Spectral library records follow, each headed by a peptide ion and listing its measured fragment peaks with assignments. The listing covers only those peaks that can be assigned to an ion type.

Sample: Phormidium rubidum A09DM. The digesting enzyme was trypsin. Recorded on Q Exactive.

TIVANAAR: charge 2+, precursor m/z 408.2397
72.081,14.9% [immonium V]
74.060,6.5% [a1]
86.097,16.8% [immonium L/I]
112.087,1.9% [immonium R-NH3]
115.086,1.1% [internal AA-CO]
143.081,1.7% [internal AA]
143.118,8.4% [internal VA-CO]
158.092,4.2% [y1-NH3]
171.112,3.6% [internal VA]
175.119,15.6% [y1]
186.087,2.5% [internal AN]
187.144,100.0% [a2]
197.128,1.2% [b2-H2O]
215.139,16.3% [b2]
229.129,4.5% [y2-NH3]
246.156,1.9% [y2]
257.125,2.3% [internal ANA]
285.155,2.5% [internal VAN]
300.166,3.1% [y3-NH3]
317.193,14.5% [y3]
356.193,1.2% [internal VANA]
414.209,1.9% [y4-NH3]
431.236,3.7% [y4]
502.273,8.8% [y5]
601.341,16.2% [y6]
Match confidence: very strong

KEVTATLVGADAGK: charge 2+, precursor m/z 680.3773
101.107,13.9% [a1]
129.102,100.0% [y1-H2O]
130.087,10.8% [y1-NH3]
147.113,13.9% [y1]
186.123,8.5% [y2-H2O]
201.123,7.4% [internal VT]
204.134,33.1% [y2]
240.134,31.2% [b2-H2O]
241.117,8.6% [b2-NH3]
244.093,8.0% [internal GAD]
256.129,6.9% [internal TAT-H2O]
258.145,13.6% [b2]
274.140,6.1% [internal TAT]
275.171,37.7% [y3]
339.202,14.3% [b3-H2O]
343.161,6.9% [internal VGAD]
357.212,12.1% [b3]
387.221,6.8% [internal TATL]
390.199,16.1% [y4]
440.250,5.3% [b4-H2O]
461.234,7.8% [y5]
518.256,46.1% [y6]
529.297,6.5% [b5]
617.324,21.2% [y7]
630.345,5.4% [b6]
730.404,12.2% [y8]
743.425,7.4% [b7]
831.454,15.3% [y9]
902.494,13.7% [y10]
1003.541,22.4% [y11]
1102.610,12.9% [y12]
Match confidence: very strong

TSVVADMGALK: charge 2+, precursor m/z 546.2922
84.081,10.4% [immonium K-NH3]
86.097,36.9% [immonium L/I]
104.053,6.5% [immonium M]
129.102,34.9% [y1-H2O]
130.086,9.0% [y1-NH3]
147.112,26.4% [y1]
159.113,25.7% [internal SV-CO]
161.092,82.7% [a2]
171.076,52.7% [b2-H2O]
171.149,47.6% [internal VV-CO]
187.107,11.3% [internal SV]
189.086,82.3% [b2]
199.144,20.7% [internal VV]
260.107,40.2% [internal MGA]
260.196,42.7% [y2]
270.145,100.0% [b3-H2O]
286.139,20.2% [internal VAD]
288.155,10.0% [b3]
304.096,26.9% [internal DMG]
331.234,18.2% [y3]
375.132,27.7% [internal ADMG]
388.254,35.2% [y4]
519.297,59.5% [y5]
634.317,19.3% [y6]
705.362,88.2% [y7]
804.420,61.6% [y8]
903.487,10.3% [y9]
Match confidence: very strong

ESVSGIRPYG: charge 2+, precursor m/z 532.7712
84.045,7.9% [immonium E-H2O]
86.097,23.3% [immonium L/I]
102.055,11.0% [a1]
112.087,10.1% [immonium R-NH3]
159.113,19.6% [internal SV-CO]
187.107,9.1% [internal SV]
189.087,16.7% [a2]
199.071,30.9% [b2-H2O]
217.082,14.8% [b2]
233.128,12.4% [internal PY-CO]
239.102,7.0% [y2]
258.144,3.9% [internal SGI]
261.123,9.3% [internal PY]
298.139,9.5% [b3-H2O]
327.213,13.9% [internal GIR]
336.155,30.6% [y3]
385.170,4.0% [b4-H2O]
414.245,20.8% [internal SGIR]
475.228,14.2% [y4-NH3]
492.256,18.8% [y4]
605.340,12.0% [y5]
662.360,48.5% [y6]
731.380,5.1% [y7-H2O]
749.392,100.0% [y7]
848.461,17.1% [y8]
Match confidence: very strong

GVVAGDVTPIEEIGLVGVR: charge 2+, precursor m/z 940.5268
157.097,21.6% [b2]
171.113,12.3% [internal VA]
175.119,16.7% [y1]
183.149,13.5% [internal PI-CO]
211.144,21.8% [internal PI]
228.134,6.2% [internal VAG]
244.092,15.2% [internal AGD]
256.165,35.8% [b3]
257.164,7.8% [y2-NH3]
327.202,7.0% [b4]
331.208,10.8% [y3]
340.187,7.9% [internal PIE]
343.161,19.3% [internal VAGD]
430.276,7.3% [y4]
469.229,15.5% [internal PIEE]
481.240,6.5% [b6-H2O]
499.250,9.7% [b6]
600.383,16.4% [y6]
639.333,5.5% [internal PIEEIG]
713.466,20.6% [y7]
842.509,16.6% [y8]
971.551,14.8% [y9]
1084.634,7.6% [y10]
1181.688,100.0% [y11]
1282.737,32.1% [y12]
1283.737,36.0% [y12 13C]
1381.803,16.3% [y13]
1382.805,17.9% [y13 13C]
1496.835,6.6% [y14]
1497.834,9.0% [y14 13C]
1553.854,15.2% [y15]
1554.854,22.2% [y15 13C]
1624.890,7.6% [y16]
1625.890,13.2% [y16 13C]
Match confidence: very strong